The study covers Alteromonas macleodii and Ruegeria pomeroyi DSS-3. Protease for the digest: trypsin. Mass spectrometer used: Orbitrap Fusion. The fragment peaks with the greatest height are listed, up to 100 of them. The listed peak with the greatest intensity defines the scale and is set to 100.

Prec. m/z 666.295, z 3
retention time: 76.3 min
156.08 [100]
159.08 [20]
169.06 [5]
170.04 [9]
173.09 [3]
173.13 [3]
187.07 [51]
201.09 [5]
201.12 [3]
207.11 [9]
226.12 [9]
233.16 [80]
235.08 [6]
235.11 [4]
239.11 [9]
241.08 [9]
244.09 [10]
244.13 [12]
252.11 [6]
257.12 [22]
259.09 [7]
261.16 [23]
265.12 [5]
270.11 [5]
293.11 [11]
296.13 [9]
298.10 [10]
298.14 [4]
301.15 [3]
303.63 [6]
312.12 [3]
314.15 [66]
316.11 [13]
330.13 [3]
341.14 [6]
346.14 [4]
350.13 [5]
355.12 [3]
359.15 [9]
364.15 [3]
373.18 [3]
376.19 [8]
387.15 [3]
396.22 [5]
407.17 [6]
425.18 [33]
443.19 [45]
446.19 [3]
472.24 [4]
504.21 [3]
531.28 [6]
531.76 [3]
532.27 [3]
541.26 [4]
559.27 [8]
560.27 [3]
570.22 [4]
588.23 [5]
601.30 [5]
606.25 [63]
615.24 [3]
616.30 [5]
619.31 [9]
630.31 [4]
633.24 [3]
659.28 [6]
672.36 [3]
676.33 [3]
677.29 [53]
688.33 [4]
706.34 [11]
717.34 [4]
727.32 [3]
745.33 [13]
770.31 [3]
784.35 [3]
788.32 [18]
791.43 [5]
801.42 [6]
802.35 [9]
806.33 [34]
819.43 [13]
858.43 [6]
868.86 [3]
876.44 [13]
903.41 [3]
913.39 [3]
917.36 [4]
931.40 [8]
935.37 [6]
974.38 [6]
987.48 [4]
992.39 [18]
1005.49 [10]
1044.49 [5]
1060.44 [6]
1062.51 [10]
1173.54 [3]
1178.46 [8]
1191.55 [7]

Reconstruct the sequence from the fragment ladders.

Taking the precursor at m/z 666.295 with its charge of 3+, we get a neutral mass of 1995.863 Da.

Start at 19.018 (water plus a proton) and follow the y series from the C-terminus:
y1 156.08: +137.06 = H
y2 257.12: +101.04 = T
y3 314.15: +57.03 = G
y4 443.19: +129.04 = E
y5 606.25: +163.06 = Y
y6 677.29: +71.04 = A
y7 806.33: +129.04 = E
y8 935.37: +129.04 = E
y9 992.39: +57.02 = G
y 1178.46: +186.07 = tentatively W, or A + D, or E + G, order unknown
Remaining mass between the last y ion and MH+: 818.41 = an unresolved gap

Start at 1.007 (a proton) and follow the b series from the N-terminus:
b2 261.16: +260.15 = tentatively F + L/I, order unknown
b3 376.19: +115.03 = D
b5 619.31: +243.12 = tentatively D + K, or G + W, or R + S, order unknown
b6 706.34: +87.03 = S
b7 819.43: +113.09 = L/I
b8 876.44: +57.01 = G
b9 1005.49: +129.05 = E
b10 1062.51: +57.02 = G
b11 1191.55: +129.04 = E

What the steps support is <gap 260.15>D<gap 243.12>SLGEGEEAYEGTH; they leave the rest open. L stands for leucine or isoleucine, which have the same mass.

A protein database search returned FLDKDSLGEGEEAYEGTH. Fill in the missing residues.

- FL: calculated 260.152, observed 260.15
- KD: calculated 243.122, observed 243.12
Whole peptide: calculated 1995.870 Da, measured 1995.863.

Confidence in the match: 99%
Marked peaks: {"156.08": "y1", "257.12": "y2", "314.15": "y3", "443.19": "y4", "606.25": "y5", "303.63": "y5 2+", "677.29": "y6", "806.33": "y7", "935.37": "y8", "992.39": "y9", "1178.46": "y11", "868.86": "y16 2+", "261.16": "b2", "376.19": "b3", "619.31": "b5", "706.34": "b6", "819.43": "b7", "876.44": "b8", "1005.49": "b9", "1062.51": "b10", "531.76": "b10 2+", "1191.55": "b11", "239.11": "y2-H2O", "296.13": "y3-H2O", "425.18": "y4-H2O", "659.28": "y6-H2O", "788.32": "y7-H2O", "917.36": "y8-H2O", "974.38": "y9-H2O", "802.35": "y15-H2O 2+", "244.13": "b4-NH3 2+", "601.30": "b5-H2O", "301.15": "b5-H2O 2+", "688.33": "b6-H2O", "801.42": "b7-H2O", "858.43": "b8-H2O", "987.48": "b9-H2O", "1044.49": "b10-H2O", "1173.54": "b11-H2O", "233.16": "a2", "791.43": "a7", "159.08": "int GT", "169.06": "int GE-H2O", "173.09": "int EA-CO", "173.13": "int SL-CO", "187.07": "int GE", "201.09": "int EA", "201.12": "int SL", "207.11": "int AY-CO", "235.11": "int AY", "241.08": "int EE-H2O", "244.09": "int GEG", "259.09": "int EE", "265.12": "int YE-CO", "293.11": "int YE", "298.10": "int EGE-H2O", "312.12": "int EEA-H2O", "316.11": "int EGE", "330.13": "int EEA", "346.14": "int EAY-H2O", "350.13": "int YEG", "359.15": "int DKD", "364.15": "int EAY", "387.15": "int GEEA", "446.19": "int DKDS", "472.24": "int LDKD"}